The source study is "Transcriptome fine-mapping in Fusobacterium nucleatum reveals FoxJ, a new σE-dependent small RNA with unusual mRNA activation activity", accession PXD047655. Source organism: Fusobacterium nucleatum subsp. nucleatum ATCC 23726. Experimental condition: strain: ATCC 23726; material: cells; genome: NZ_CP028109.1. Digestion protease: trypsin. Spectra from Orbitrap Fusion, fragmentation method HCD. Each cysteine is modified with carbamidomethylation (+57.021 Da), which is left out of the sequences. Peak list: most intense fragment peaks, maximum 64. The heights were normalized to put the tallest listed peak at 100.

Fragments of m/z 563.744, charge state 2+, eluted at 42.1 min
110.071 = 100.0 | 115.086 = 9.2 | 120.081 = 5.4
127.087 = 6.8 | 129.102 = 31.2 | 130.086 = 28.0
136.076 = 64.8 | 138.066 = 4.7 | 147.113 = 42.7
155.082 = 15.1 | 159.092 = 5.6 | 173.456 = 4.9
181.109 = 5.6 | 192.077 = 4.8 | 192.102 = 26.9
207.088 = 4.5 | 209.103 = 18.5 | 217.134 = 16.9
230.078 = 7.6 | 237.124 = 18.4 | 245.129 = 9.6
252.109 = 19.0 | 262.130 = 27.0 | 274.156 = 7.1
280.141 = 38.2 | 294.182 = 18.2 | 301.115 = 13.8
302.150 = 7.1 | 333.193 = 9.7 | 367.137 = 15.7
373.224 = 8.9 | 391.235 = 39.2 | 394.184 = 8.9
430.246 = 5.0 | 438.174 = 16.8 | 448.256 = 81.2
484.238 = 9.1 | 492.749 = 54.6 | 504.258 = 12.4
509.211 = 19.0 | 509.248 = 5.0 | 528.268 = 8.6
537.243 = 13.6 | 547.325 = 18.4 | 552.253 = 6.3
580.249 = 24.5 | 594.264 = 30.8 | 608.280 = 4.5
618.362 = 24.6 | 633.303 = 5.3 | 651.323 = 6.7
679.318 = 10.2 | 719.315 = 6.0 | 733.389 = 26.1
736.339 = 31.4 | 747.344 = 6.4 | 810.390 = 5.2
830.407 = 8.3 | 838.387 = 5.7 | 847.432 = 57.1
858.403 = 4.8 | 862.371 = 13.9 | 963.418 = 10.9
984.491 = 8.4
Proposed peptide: YTDNEGNWK
Confidence in the match: 0.99
PTMs: none; Bond coverage: 7 of 8; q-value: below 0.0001; Measured neutral mass: 1125.473 Da
Ion assignments:
| m/z | ion |
|---|---|
| 129.102 | y1-H2O |
| 130.086 | y1-NH3 |
| 136.076 | immonium Y |
| 147.113 | y1 |
| 159.092 | immonium W |
| 237.124 | a2 |
| 333.193 | y2 |
| 504.258 | y4 |
| 633.303 | y5 |
| 747.344 | y6 |
| 862.371 | y7 |
| 963.418 | y8 |
Likely interfering peptide: AAHNDAVGPFK, charge 2, m/z 563.79; its peaks: b3 280.141, y2 294.182, y3 391.235, b4 394.184, y4 448.256, b5 509.211, y5 547.325, b6 580.249, y6 618.362, b7 679.318, y7 733.389, b8 736.339, y8 847.432, y9 984.491